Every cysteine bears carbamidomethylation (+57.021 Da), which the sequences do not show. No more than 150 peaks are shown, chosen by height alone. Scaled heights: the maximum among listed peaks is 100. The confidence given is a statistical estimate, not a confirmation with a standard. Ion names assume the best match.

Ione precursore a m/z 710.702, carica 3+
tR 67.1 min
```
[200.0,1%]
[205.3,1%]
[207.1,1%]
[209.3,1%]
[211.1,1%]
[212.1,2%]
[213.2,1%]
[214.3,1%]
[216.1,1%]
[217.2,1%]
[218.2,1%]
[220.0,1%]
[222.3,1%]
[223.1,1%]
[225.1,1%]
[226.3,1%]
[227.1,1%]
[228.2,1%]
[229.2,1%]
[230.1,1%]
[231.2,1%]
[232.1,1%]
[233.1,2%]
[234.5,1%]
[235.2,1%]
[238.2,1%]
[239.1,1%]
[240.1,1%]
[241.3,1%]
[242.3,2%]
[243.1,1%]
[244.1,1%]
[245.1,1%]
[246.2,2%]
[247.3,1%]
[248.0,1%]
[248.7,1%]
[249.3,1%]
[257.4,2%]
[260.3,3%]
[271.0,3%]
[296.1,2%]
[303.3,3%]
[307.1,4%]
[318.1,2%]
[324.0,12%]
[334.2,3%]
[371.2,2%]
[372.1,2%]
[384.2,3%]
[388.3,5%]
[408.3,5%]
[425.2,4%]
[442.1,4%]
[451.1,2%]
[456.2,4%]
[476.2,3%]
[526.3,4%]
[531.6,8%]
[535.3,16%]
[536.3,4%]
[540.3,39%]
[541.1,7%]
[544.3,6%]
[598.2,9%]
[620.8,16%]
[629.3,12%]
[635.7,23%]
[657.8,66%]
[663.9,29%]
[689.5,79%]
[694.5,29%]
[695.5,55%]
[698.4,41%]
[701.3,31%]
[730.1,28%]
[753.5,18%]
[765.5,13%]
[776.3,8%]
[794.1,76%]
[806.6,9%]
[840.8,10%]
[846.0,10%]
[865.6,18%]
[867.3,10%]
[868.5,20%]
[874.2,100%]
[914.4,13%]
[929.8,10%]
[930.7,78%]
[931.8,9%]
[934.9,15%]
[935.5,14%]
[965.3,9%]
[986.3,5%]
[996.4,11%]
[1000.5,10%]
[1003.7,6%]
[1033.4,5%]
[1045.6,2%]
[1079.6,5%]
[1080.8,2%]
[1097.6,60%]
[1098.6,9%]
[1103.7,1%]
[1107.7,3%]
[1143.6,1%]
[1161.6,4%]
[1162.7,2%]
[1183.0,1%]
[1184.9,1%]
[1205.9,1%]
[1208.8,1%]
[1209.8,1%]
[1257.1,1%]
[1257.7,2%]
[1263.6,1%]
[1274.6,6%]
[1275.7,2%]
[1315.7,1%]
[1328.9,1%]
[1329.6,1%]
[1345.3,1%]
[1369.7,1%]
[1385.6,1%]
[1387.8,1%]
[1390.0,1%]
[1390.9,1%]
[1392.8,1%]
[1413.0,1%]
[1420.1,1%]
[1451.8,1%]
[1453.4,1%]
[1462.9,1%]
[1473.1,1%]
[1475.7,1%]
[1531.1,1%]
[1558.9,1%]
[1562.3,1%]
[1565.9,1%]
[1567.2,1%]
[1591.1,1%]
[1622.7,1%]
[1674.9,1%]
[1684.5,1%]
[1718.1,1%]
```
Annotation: 408.3 = y6^2; 635.7 = y11^2; 701.3 = y12^2; 730.1 = y13^2; 765.5 = y14^2; 794.1 = y15^2; 874.2 = y16^2; 620.8 = y17^3; 384.2 = b4; 544.3 = b5; 526.3 = b5-H2O; 914.4 = b10-NH3; 930.7 = y7 or y17^2
Match: AAQLCGAGMAAVVDKIRENR
Conf.: very strong, 99%
Modifications: only the fixed ones; Molecular formula: C87H152N30O28S2; Theoretical neutral mass: 2129.0834 Da; Intensity explained: 33%; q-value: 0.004; Measured neutral mass: 2129.084 Da; Residues the ladder does not order: A1-Q3, A10-D14, K15-R20

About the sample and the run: The runs appear to be MaxQuant result tables from an Orbitrap Elite acquisition labelled 'Sol', possibly a soluble fraction, numbered 2 to 6. Cleavage enzyme: trypsin. Fragment masses are of low resolution, good to about 0.5 m/z.